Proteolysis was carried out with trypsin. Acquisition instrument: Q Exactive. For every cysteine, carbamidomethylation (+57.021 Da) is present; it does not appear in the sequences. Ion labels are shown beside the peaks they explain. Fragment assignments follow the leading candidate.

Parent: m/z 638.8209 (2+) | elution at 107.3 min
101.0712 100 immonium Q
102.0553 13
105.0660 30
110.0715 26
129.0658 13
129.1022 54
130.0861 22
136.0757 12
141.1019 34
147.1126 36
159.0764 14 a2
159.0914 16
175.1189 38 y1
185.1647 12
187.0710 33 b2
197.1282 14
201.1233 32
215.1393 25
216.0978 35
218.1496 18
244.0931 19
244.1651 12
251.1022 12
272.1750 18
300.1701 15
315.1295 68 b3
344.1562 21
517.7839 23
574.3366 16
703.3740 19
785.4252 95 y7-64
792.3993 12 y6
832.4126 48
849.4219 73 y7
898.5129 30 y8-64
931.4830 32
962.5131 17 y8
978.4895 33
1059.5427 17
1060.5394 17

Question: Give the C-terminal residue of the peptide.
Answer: R (arginine).

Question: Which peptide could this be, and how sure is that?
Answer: ADQIGTQQLM[+15.9949]R
ID confidence: 0.99

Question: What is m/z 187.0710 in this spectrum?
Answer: The identity of the m/z 187.0710 peak is b2: the first 2 residues (AD), charge 1+.

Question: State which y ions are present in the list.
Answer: y1, y6, y7 and y8.

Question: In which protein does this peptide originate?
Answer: EH domain-containing protein 1 (ehd1b, Q66HW2), residues 220 to 230.

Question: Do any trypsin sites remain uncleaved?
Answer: None were missed.